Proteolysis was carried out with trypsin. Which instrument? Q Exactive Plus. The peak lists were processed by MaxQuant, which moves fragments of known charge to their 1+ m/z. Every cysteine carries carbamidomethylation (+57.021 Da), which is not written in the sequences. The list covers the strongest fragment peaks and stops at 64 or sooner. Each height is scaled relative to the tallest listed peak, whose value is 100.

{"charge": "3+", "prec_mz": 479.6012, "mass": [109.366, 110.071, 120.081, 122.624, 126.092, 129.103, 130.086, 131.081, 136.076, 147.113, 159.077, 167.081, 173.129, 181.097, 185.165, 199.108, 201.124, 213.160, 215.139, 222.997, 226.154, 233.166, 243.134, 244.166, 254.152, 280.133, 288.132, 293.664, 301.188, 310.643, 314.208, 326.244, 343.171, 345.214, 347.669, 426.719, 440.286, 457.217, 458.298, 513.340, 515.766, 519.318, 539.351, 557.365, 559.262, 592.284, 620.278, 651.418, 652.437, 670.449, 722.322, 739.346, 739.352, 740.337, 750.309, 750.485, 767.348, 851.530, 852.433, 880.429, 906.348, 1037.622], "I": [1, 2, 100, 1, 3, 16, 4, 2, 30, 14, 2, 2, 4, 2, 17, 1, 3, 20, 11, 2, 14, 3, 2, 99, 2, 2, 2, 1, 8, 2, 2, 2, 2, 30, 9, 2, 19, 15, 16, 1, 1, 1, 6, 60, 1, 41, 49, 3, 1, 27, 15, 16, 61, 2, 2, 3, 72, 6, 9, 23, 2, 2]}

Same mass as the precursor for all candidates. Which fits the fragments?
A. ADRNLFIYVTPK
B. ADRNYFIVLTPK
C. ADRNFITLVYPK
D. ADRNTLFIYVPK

Option B, ADRNYFIVLTPK. Matched ions (b and y): 5 for A, 12 for B, 4 for C and 4 for D.

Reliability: 99%
Fragment ions:
120.081: immonium F
129.103: y1-H2O
130.086: y1-NH3
136.076: immonium Y
147.113: y1
159.077: a2
181.097: int. TP-H2O
185.165: int. IV-CO
199.108: int. TP
213.160: int. IV
215.139: int. LT
226.154: y2-H2O
244.166: y2
310.643: b5++
314.208: int. VLT
326.244: int. IVL
343.171: b3
345.214: y3
440.286: y4-H2O
457.217: b4
458.298: y4
539.351: y5-H2O
557.365: y5
592.284: a5
620.278: b5
652.437: y6-H2O
670.449: y6
739.352: a6
767.348: b6
852.433: a7
880.429: b7